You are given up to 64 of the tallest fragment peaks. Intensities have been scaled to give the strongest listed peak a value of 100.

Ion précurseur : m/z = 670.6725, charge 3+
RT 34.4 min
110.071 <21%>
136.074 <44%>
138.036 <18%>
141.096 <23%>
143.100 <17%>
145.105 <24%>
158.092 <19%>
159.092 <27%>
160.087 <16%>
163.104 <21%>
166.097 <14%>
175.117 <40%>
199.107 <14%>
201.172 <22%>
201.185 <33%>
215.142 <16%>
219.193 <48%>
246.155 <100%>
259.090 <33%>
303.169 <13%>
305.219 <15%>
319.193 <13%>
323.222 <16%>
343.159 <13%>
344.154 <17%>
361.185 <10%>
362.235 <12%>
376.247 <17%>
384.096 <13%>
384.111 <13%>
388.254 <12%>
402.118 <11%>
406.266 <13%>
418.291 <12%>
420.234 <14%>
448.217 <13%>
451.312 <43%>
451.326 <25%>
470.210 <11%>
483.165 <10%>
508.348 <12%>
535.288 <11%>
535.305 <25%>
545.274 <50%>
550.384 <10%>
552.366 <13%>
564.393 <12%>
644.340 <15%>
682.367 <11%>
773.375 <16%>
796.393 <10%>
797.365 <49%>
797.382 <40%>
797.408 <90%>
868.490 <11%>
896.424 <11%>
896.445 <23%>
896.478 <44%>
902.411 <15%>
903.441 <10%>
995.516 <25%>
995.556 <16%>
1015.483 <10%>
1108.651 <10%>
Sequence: [iTRAQ8plex]-TEFDVVIEEVPSN[Deamidated]AR (0.99)
Chemical formula: C81[13C]7H140N21[15N]O31 | Theoretical neutral mass: 2009.0260 Da | Share of listed intensity explained: 36% | Bond coverage: 14 of 14 | Neutral mass: 2008.996 Da | Residues whose order the peaks leave open: none
Assigned peaks:
mz,ion
158.092,y1-17
175.117,y1
246.155,y2
344.154,y3-17
361.185,y3
406.266,b1
448.217,y4
535.305,b2
545.274,y5
644.340,y6
682.367,b3
773.375,y7
797.408,b4
896.478,b5
902.411,y8
995.516,b6

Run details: Taxonomy: Arachis hypogaea. Sample details: run type: fraction series; material: shell; extract: high-pH reversed-phase peptide fraction; itraq channels: mixed treatment conditions. Protein cleavage by trypsin. Data acquired on TripleTOF 5600.